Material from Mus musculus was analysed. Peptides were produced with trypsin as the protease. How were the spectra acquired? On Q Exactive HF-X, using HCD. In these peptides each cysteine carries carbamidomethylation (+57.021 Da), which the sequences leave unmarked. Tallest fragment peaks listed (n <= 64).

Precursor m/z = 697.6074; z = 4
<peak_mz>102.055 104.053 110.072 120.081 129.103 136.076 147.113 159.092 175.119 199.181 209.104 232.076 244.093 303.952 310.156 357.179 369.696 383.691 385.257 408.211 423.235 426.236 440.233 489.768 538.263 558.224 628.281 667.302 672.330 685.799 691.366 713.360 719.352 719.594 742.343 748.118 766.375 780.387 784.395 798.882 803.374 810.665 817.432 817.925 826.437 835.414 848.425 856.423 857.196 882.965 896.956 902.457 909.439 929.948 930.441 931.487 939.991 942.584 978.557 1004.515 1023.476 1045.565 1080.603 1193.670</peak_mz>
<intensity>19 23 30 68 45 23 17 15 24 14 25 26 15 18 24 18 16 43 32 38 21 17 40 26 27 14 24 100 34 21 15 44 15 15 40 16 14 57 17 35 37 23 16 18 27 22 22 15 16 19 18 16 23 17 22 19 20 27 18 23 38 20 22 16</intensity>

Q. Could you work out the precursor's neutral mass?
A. 2786.400 Da, i.e. (m/z − 1.00728) × 4.

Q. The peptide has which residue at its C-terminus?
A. R, that is, arginine.

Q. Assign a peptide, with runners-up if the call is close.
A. NRHPNFLVVEKDTTINEIEDTFR
Probability: 99%

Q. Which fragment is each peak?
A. [(102.055, "imm E"), (110.072, "imm H"), (120.081, "imm F"), (175.119, "y1"), (244.093, "int(NE)"), (310.156, "b5^2"), (357.179, "int(INE)"), (383.691, "b6^2"), (408.211, "b3"), (423.235, "y3"), (440.233, "b7^2"), (489.768, "b8^2"), (538.263, "y4"), (667.302, "y5"), (766.375, "b6"), (780.387, "y6"), (817.432, "b14-18^2"), (817.925, "b14-17^2"), (826.437, "b14^2"), (909.439, "y7"), (931.487, "b16-17^2"), (939.991, "b16^2"), (1004.515, "b17^2"), (1023.476, "y8")]

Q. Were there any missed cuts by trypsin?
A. Missed cleavage count: 2; located after R2 and K11.